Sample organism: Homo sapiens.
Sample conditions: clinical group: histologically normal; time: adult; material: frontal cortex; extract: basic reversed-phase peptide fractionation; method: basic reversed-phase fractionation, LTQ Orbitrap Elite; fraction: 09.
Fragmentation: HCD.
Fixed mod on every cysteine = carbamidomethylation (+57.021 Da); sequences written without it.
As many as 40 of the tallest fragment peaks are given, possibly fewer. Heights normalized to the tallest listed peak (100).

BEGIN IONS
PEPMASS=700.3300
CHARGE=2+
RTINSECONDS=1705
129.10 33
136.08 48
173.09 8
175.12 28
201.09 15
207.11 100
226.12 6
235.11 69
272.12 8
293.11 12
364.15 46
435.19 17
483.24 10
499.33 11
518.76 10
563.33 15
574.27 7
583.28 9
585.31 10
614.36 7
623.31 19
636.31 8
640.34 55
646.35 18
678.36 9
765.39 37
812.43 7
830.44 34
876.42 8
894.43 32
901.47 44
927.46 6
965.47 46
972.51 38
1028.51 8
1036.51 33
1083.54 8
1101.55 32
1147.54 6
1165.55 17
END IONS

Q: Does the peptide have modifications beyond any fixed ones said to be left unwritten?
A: Yes, list oxidation on M10.

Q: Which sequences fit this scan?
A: AYEAAESDIM(+15.99)KR
Posterior probability: 0.99

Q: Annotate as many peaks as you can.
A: y1 at 175.12 | y4 at 563.33 | y5 at 678.36 | y6 at 765.39 | y7 at 894.43 | y8 at 965.47 | y8++ at 483.24 | y9 at 1036.51 | y9++ at 518.76 | y10 at 1165.55 | y10++ at 583.28 | b2 at 235.11 | b3 at 364.15 | b4 at 435.19 | y4-CH4SO at 499.33 | y5-CH4SO at 614.36 | y7-CH4SO at 830.44 | y7-H2O at 876.42 | y8-CH4SO at 901.47 | y9-CH4SO at 972.51 | y10-CH4SO at 1101.55 | y10-H2O at 1147.54 | y10-H2O++ at 574.27 | a2 at 207.11 | EA-CO internal at 173.09 | EA internal at 201.09 | EAA internal at 272.12 | YE internal at 293.11 | immonium Y at 136.08